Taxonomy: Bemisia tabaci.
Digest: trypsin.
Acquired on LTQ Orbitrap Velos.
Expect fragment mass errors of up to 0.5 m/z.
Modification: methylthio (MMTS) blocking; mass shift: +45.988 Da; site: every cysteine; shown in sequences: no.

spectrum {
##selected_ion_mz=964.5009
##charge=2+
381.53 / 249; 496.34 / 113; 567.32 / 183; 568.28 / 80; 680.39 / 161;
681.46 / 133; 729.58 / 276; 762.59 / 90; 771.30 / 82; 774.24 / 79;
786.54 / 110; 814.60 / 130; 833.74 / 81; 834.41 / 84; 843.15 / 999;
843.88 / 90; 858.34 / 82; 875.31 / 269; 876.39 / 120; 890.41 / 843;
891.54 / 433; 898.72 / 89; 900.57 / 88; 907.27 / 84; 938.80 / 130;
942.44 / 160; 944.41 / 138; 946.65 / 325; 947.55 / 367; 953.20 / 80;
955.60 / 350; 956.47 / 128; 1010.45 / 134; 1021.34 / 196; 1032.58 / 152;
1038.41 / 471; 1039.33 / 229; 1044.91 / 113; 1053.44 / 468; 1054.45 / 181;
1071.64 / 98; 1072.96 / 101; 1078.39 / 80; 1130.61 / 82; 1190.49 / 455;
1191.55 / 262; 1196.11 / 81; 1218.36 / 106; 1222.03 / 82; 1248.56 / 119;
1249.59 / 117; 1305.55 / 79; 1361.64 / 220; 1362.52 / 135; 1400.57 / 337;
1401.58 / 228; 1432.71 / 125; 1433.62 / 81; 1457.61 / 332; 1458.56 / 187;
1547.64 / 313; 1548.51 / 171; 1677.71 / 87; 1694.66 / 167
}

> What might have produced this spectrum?
NEGGLGPIHYPLLADFSK
Probability: 99%

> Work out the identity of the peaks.
y_16^2	843.15
y_8	890.41
b_10	1038.41
y_9	1053.44
y_10	1190.49
y_8 isotope	891.54
parent-H2O^2	955.60
y_12	1400.57
y_13	1457.61
b_15	1547.64
b_9	875.31
y_10 isotope	1191.55
b_10 isotope	1039.33
y_12 isotope	1401.58
b_13	1361.64
b_10-NH3	1021.34
y_13 isotope	1458.56
y_9 isotope	1054.45
b_15 isotope	1548.51
b_16	1694.66
y_6	680.39
b_13 isotope	1362.52
y_15^2	814.60
b_14	1432.71
b_9 isotope	876.39
b_12	1248.56
b_12 isotope	1249.59
b_16-NH3	1677.71
y_17^2	907.27
b_9-NH3	858.34
b_14 isotope	1433.62
b_15^2	774.24

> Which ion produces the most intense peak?
It is y_16^2 at m/z 843.15: the last 16 residues (GGLGPIHYPLLADFSK), charge 2+.

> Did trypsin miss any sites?
None.

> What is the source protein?
thioredoxin-dependent peroxiredoxin (BEMITA_LOCUS7083, A0A9P0ADA1), residues 135 to 152.